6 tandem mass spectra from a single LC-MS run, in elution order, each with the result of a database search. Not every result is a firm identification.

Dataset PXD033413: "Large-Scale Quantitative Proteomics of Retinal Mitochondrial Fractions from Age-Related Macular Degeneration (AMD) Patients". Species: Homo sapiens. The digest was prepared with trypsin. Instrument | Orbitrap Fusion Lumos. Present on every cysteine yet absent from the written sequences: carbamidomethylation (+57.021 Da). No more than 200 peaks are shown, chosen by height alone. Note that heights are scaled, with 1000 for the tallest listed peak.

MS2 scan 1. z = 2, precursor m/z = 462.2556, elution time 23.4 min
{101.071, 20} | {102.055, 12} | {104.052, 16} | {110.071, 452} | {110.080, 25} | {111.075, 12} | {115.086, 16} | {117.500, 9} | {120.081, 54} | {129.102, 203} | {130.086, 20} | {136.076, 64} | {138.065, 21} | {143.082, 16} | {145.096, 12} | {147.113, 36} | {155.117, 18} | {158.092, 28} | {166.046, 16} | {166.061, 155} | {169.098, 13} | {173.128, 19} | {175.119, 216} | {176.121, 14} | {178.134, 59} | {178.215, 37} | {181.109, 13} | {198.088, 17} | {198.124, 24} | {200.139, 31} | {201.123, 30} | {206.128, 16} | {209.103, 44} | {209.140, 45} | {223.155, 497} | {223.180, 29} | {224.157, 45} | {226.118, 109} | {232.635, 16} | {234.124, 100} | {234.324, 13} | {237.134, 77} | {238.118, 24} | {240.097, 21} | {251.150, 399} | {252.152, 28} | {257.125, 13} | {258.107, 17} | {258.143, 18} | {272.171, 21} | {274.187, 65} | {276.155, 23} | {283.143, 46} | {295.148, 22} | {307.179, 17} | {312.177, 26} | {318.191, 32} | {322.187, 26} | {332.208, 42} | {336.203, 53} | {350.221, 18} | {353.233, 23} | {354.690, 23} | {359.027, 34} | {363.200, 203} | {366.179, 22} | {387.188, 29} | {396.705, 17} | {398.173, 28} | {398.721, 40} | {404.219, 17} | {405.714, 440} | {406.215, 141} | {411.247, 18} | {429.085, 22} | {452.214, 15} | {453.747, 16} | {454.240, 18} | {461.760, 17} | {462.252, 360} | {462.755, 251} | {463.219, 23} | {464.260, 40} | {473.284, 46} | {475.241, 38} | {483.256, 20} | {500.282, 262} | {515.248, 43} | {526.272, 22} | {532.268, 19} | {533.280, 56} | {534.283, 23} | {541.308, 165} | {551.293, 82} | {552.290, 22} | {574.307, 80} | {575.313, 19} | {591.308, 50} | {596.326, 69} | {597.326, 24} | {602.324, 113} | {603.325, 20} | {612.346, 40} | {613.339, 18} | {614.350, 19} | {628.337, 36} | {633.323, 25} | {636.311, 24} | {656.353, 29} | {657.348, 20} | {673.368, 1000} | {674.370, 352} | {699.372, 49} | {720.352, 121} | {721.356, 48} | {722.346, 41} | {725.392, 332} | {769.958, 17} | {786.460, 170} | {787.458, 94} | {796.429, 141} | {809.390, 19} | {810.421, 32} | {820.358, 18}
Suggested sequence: IHAENAIR, confident, 99%
Mods: none; Bond coverage: 7 of 7; Protein: Charged multivesicular body protein 1b (CHMP1B, Q7LBR1); Location: 50-57; Order not shown by the fragments: none
Labelled peaks:
ion	m/z
y6	673.368
a2	223.155
Imm-H	110.071
y7(2+)	405.714
b2	251.150
y6 iso1	674.370
y1	175.119
y7(2+) iso1	406.215
y5	602.324
b4(2+)	226.118
y4	473.284
b5(2+)	283.143
a2 iso1	224.157
int HA	209.103
y7	810.421
y1-NH3	158.092
b2 iso1	252.152
b3	322.187
b6	636.311
y5 iso1	603.325
y7-H2O(2+)	396.705
precursor-NH3(2+)	453.747
y1 iso1	176.121
int HA-CO	181.109
Imm-H iso1	111.075
Imm-E	102.055
Looks chimeric with: KAPQPEVR, 2+, precursor 462.77. Ions: b2 200.139, y2 274.187, y4 500.282, y5 628.337, y6 725.392, y7 796.429

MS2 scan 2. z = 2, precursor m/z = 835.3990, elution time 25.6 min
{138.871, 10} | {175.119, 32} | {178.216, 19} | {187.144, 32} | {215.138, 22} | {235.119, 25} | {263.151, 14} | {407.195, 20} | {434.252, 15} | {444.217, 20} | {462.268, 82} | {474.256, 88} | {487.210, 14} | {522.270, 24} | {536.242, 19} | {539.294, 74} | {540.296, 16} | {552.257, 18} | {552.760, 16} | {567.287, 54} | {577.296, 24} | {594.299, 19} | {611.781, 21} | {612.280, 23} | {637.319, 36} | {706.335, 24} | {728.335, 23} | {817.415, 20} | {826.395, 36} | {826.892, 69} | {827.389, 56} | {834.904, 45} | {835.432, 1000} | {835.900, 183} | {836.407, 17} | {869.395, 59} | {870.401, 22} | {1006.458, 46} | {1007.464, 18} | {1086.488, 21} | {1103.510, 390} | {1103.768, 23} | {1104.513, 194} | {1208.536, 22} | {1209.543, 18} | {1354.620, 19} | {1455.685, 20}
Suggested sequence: TLTNHPHYEDSSLR, confident, 99%
Mods: none; Bond coverage: 9 of 13; Protein: Protein C-mannosyl-transferase DPY19L3 (DPY19L3, Q6ZPD9); Location: 592-605; Order not shown by the fragments: T1-L2, N4-H5, S11-L13
Labelled peaks:
ion	m/z
y9	1103.510
y9 iso1	1104.513
y4	462.268
a5	539.294
precursor-NH3(2+)	826.892
y7	869.395
precursor-NH3(2+) iso1	827.389
b5	567.287
y8	1006.458
precursor-H2O(2+)	826.395
a2	187.144
y1	175.119
int HP	235.119
y5	577.296
y6	706.335
y12(2+)	728.335
y10-NH3(2+)	612.280
y7 iso1	870.401
b2	215.138
b10	1208.536
y9-NH3	1086.488
y10-H2O(2+)	611.781
y11	1354.620
y8 iso1	1007.464
y9(2+)	552.257
b10 iso1	1209.543
y9(2+) iso1	552.760
a5 iso1	540.296

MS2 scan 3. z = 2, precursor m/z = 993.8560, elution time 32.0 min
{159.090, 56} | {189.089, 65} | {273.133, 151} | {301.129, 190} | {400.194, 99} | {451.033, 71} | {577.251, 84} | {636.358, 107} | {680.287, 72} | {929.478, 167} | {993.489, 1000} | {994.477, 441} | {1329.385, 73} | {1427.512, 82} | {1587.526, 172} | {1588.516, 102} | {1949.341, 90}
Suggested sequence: NWVCDTDNDCGDGSDEK, tentative, 60%; alternatively something unlisted, tentative, 40%
Labelled peaks:
ion	m/z
b2	301.129
y14	1587.526
a2	273.133
y14 iso1	1588.516
b3	400.194
y13	1427.512
Imm-W	159.090

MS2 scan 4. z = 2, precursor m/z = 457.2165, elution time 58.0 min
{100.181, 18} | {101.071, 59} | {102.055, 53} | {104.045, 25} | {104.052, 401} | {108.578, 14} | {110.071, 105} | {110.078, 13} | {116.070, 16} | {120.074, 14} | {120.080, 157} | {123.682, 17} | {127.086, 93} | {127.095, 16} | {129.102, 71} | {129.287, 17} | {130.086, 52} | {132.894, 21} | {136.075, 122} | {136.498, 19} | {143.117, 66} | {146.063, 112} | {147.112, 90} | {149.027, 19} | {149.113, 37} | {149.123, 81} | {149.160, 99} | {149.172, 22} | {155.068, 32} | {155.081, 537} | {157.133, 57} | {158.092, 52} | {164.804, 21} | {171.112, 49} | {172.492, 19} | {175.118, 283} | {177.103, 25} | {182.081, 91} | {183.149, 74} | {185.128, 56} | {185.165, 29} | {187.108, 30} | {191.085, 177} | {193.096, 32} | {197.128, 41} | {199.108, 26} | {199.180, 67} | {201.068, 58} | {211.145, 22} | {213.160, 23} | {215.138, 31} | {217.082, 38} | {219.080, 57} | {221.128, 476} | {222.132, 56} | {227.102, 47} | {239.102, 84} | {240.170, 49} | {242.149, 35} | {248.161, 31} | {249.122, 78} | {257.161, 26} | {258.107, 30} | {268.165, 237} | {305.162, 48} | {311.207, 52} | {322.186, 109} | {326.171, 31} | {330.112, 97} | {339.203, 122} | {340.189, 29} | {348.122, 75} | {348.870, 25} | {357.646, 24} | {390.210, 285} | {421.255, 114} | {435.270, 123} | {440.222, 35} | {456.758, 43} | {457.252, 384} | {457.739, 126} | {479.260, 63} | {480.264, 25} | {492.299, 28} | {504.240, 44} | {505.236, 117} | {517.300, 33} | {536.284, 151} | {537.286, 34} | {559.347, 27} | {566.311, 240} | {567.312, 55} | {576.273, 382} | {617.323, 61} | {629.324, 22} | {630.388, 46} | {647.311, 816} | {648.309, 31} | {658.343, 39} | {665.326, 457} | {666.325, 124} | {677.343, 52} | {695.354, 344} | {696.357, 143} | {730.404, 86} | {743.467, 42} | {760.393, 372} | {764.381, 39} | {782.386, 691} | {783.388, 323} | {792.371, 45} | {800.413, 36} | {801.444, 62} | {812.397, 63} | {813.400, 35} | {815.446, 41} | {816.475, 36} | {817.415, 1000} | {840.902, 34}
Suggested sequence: MSEMIFR, confident, 99%
Mods: none; Bond coverage: 6 of 6; Protein: Cytochrome P450 4V2 (CYP4V2, Q6ZWL3); Location: 226-232; Order not shown by the fragments: none
Labelled peaks:
ion	m/z
y6	782.386
Imm-M	104.052
y5	695.354
y6 iso1	783.388
y1	175.118
y4	566.311
a2	191.085
Imm-F	120.080
y5 iso1	696.357
y3	435.270
y2	322.186
b3-H2O	330.112
b3	348.122
b2-H2O	201.068
b2	219.080
y4 iso1	567.312
Imm-E	102.055
y1-NH3	158.092
y5-H2O	677.343
y2-NH3	305.162
y6-H2O	764.381
Looks chimeric with: TFEDFVR, 2+, precursor 457.22. Ions: b2 249.122, y3 421.255, y4 536.284, y5 665.326, y6 812.397

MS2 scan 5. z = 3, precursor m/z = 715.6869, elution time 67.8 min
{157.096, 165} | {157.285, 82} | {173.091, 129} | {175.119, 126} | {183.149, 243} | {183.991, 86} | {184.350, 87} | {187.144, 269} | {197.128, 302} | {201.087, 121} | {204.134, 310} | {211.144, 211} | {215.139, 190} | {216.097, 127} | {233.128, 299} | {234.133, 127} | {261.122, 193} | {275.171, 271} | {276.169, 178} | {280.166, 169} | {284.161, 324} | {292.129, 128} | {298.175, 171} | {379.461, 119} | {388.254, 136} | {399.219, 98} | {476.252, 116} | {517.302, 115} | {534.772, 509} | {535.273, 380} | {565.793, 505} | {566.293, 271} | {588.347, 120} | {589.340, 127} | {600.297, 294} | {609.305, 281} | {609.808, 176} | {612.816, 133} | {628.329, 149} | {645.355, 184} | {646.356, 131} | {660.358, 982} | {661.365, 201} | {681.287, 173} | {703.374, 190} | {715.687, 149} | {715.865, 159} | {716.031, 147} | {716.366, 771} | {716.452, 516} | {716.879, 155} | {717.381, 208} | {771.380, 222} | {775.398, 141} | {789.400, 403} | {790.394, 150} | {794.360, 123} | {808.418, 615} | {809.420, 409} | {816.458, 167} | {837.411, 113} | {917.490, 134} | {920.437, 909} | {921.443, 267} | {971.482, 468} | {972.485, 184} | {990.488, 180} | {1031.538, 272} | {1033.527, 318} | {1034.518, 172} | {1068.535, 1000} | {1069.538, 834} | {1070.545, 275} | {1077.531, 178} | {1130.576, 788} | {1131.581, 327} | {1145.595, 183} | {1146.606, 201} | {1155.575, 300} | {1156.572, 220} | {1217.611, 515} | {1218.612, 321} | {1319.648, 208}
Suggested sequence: FKAELADSQSPYYQELAGK, confident, 99%
Mods: none; Bond coverage: 13 of 18; Protein: Interphotoreceptor matrix proteoglycan 1 (IMPG1, Q17R60); Location: 247-265; Order not shown by the fragments: F1-K2, A3-E4, A6-D7, S8-Q9, G18-K19
Labelled peaks:
ion	m/z
y9	1068.535
y9 iso1	1069.538
y7	808.418
y9(2+)	534.772
y8	971.482
y7 iso1	809.420
y9(2+) iso1	535.273
y2	204.134
y10	1155.575
y9 iso2	1070.545
y3	275.171
y10 iso1	1156.572
y6	645.355
y8 iso1	972.485
b9	990.488
b2	276.169
b10	1077.531
int PYYQE	681.287
y6-NH3	628.329
precursor(3+)	715.687
b7	775.398
y4	388.254
y6 iso1	646.356
b5	589.340
b4	476.252
y5	517.302
Looks chimeric with: ITSPLMEPSSIEK, 2+, precursor 716.37. Ions: b2 215.139, y6 660.358, y7 789.400, y8 920.437, y9 1033.527, y10 1130.576, y11 1217.611

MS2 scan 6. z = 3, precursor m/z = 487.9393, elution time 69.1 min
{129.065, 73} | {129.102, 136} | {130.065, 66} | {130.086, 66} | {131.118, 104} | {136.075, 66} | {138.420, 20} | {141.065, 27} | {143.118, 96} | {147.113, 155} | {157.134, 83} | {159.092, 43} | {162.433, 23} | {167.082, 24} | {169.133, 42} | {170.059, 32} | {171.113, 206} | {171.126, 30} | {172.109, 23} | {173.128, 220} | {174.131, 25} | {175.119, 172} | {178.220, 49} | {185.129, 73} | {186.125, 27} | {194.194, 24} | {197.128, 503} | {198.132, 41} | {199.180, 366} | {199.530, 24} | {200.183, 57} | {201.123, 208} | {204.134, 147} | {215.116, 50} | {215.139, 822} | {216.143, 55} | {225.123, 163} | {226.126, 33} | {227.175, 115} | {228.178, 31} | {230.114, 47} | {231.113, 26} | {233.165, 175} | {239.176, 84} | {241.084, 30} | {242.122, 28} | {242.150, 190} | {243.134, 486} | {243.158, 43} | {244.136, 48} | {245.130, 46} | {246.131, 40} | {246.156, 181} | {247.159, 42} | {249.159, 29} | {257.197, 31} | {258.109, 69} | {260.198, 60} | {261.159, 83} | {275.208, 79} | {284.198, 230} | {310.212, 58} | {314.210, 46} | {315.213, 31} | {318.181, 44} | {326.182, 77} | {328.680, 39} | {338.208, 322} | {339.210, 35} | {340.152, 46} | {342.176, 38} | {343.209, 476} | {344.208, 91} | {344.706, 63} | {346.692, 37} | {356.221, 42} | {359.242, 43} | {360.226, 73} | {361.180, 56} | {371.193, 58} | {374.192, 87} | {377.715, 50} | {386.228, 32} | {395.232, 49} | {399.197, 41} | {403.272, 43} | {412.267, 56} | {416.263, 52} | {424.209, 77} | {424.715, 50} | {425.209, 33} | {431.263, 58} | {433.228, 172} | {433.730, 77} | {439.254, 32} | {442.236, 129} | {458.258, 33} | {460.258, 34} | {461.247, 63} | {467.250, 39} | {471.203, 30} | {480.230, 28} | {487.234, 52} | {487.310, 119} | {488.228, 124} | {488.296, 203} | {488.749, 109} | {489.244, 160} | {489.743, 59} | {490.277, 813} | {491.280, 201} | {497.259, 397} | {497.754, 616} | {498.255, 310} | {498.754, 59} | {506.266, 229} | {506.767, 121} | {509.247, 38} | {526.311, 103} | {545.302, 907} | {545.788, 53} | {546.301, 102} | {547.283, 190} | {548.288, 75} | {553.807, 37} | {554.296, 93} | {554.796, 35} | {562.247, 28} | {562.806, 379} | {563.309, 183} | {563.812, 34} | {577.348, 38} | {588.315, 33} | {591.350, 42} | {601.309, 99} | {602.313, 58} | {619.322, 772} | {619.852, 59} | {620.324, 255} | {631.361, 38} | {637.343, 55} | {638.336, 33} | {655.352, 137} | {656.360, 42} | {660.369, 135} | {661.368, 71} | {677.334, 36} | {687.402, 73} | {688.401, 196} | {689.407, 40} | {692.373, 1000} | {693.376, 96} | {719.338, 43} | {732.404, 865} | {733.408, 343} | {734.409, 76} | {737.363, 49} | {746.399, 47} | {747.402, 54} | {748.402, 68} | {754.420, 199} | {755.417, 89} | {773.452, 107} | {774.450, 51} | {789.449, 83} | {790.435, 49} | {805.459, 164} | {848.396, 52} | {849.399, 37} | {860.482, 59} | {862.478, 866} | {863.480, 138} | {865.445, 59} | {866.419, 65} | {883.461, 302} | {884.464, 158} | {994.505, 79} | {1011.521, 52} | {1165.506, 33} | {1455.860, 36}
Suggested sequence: [-17.0265]-QLLLQEVENHKK, confident, 99%
Mods: cyclisation to pyroglutamate on the N-terminus; Bond coverage: 10 of 11; Protein: Vesicle transport protein SEC20 (BNIP1, Q12981); Location: 75-86; Order not shown by the fragments: Q1-L2
Labelled peaks:
ion	m/z
y8-NH3(2+)	497.754
a2	197.128
y8-H2O(2+)	497.259
y9(2+)	562.806
b3	338.208
y8-NH3(2+) iso1	498.255
y7	883.461
y8(2+)	506.266
y6	754.420
y9(2+) iso1	563.309
y7-H2O(2+)	433.228
b2	225.123
y7 iso1	884.464
y1	147.113
y5	655.352
y1-H2O	129.102
y7(2+)	442.236
y8(2+) iso1	506.767
y4	526.311
y9-NH3(2+)	554.296
y6 iso1	755.417
b7-H2O	789.449
y8-NH3	994.505
y2	275.208
y7-H2O(2+) iso1	433.730
y1-NH3	130.086
y8-NH3(2+) iso2	498.754
y7-H2O	865.445
int LQE	371.193
a3	310.212
y3	412.267
y5-H2O	637.343
y8	1011.521
y6(2+)	377.715
b7-NH3	790.435
y5 iso1	656.360
a2 iso1	198.132
int ENHK	509.247
y9-H2O(2+)	553.807
y9-NH3(2+) iso1	554.796
b3 iso1	339.210
y9(2+) iso2	563.812
b2 iso1	226.126
y2-H2O	257.197